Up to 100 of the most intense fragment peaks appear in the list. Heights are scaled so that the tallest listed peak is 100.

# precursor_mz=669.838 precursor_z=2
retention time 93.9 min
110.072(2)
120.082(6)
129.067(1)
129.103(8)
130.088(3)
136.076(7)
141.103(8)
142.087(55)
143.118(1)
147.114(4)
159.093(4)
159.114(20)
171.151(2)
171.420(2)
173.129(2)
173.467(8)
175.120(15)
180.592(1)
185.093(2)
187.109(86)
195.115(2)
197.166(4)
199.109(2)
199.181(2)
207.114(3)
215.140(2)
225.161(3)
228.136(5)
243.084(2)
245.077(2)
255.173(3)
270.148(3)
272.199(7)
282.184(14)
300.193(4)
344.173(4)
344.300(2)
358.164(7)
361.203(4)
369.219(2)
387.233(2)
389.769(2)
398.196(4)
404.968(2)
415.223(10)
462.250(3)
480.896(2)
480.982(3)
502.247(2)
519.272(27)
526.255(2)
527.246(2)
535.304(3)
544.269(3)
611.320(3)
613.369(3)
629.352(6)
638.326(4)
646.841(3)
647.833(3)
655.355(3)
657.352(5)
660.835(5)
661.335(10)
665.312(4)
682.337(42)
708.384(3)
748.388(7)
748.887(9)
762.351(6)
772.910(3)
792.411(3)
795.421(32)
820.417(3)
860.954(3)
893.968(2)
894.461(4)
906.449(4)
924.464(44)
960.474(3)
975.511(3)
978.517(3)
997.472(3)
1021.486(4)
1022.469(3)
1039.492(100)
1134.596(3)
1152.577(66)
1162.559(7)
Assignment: K(cm)LDELYGTWR
Estimated probability: 0.75
Measured neutral mass: 1337.661 Da
Identified fragments: 136.08 immonium Y, 159.09 immonium W, 159.11 a1, 175.12 y1, 245.08 int. DE, 272.20 a2, 282.18 b2-H2O, 300.19 b2, 344.17 y2-NH3, 358.16 int. LDE, 361.20 y2, 398.20 b3-NH3, 415.22 b3, 462.25 y3, 502.25 y4-NH3, 519.27 y4, 526.26 b4-H2O, 544.27 b4, 629.35 a5, 657.35 b5, 660.84 precursor-H2O²⁺, 661.34 precursor-NH3²⁺, 665.31 y5-NH3, 682.34 y5, 795.42 y6, 820.42 b6, 906.45 y7-H2O, 924.46 y7, 960.47 b8-H2O, 1021.49 y8-H2O, 1022.47 y8-NH3, 1039.49 y8, 1152.58 y9

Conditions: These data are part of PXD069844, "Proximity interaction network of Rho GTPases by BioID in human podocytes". Origin (species): Homo sapiens. Recorded for this sample: material: immortalized podocytes, streptavidin pulldown; treatment: BioID bait Cdc42; genotype: wild type. The enzyme used for digestion was trypsin. The mass spectrometer was Orbitrap Fusion.